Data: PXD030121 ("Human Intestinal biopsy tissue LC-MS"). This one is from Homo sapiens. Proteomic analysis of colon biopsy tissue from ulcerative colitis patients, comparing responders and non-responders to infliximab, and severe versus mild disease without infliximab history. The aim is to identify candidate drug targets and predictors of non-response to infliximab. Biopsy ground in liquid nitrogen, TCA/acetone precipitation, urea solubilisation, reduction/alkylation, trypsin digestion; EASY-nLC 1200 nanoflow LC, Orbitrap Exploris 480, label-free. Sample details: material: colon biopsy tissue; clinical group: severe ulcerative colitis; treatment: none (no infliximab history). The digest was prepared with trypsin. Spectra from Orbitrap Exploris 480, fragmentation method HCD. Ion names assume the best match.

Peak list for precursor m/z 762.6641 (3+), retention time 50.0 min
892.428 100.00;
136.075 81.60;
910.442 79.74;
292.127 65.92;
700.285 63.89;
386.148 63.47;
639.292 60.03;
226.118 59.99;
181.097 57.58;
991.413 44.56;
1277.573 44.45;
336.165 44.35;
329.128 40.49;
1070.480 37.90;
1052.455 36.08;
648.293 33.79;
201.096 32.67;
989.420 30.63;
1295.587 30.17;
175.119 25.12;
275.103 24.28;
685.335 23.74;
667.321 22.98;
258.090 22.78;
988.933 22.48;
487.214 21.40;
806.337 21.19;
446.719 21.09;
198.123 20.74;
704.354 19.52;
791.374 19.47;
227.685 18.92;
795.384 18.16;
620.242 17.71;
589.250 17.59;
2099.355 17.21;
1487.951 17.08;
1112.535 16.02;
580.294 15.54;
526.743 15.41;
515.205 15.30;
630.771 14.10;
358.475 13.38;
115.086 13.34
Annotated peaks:
- 136.075: imm(Y)
- 175.119: y1
- 198.123: int QP-CO
- 226.118: int QP
- 258.090: int PC(cam)
- 275.103: b2-NH3
- 292.127: b2
- 329.128: int PC(cam)A
- 386.148: int QPC(cam)
- 446.719: y7-H2O^2
- 515.205: int PC(cam)AW
- 526.743: y8-H2O^2
- 580.294: y4-H2O
- 620.242: b5
- 639.292: y10-H2O^2
- 648.293: y10^2
- 667.321: y5-H2O
- 685.335: y5
- 700.285: int PC(cam)AWGQ
- 795.384: y6-H2O
- 806.337: b6
- 892.428: y7-H2O
- 910.442: y7
- 988.933: y16-H2O^2
- 989.420: y16-NH3^2
- 991.413: b8
- 1052.455: y8-H2O
- 1070.480: y8
- 1277.573: y10-H2O
- 1295.587: y10
Call: YQPC(cam)AWGQPQC(cam)PQSIM(ox)YR
Reliability: fairly confident
PTMs: carbamidomethylation on C4, carbamidomethylation on C11 and oxidation on M16; Chemical formula: C99H144N28O29S3; Monoisotopic mass: 2284.9816 Da; Protein match: EMILIN-1 (EMILIN1, Q9Y6C2); Residues: 82-99